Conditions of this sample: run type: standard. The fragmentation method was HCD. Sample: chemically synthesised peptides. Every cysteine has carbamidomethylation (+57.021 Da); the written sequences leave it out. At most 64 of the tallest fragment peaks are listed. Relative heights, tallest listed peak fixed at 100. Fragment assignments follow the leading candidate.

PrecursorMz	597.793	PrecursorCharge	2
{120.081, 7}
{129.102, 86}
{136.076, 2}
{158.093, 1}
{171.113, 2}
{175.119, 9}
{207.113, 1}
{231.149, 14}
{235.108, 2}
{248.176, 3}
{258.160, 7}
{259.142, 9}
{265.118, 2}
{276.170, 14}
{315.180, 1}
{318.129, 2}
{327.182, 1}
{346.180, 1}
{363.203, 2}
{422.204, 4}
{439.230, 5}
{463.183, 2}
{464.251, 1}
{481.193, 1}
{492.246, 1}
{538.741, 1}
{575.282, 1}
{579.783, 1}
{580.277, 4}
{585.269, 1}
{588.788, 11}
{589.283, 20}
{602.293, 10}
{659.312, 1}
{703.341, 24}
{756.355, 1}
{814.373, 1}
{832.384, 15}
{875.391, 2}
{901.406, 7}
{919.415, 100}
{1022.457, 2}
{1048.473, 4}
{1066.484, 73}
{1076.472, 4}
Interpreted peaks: 175.119 y1+; 439.230 y3+; 602.293 y4+; 703.341 y5+; 832.384 y6+; 1066.484 y8+; 276.170 b2+; 363.203 b3+; 492.246 b4+; 756.355 b6+; 919.415 b7+; 158.093 y1-NH3+; 422.204 y3-NH3+; 585.269 y4-NH3+; 814.373 y6-H2O+; 1048.473 y8-H2O+; 258.160 b2-H2O+; 259.142 b2-NH3+; 346.180 b3-NH3+; 575.282 b5-H2O+; 901.406 b7-H2O+; 248.176 a2+; 464.251 a4+; 588.788 parent-H2O++; 589.283 parent-NH3++; 207.113 internal FS-CO; 235.108 internal FS; 265.118 internal TY; 318.129 internal SET; 481.193 internal SETY; 120.081 Imm-F; 136.076 Imm-Y
Likeliest peptide: KFSETYYTR 99%
Mods: none
Chemical formula: C55H79N13O17
Neutral mass: 1193.571 Da
Order not fixed by the main ion series: none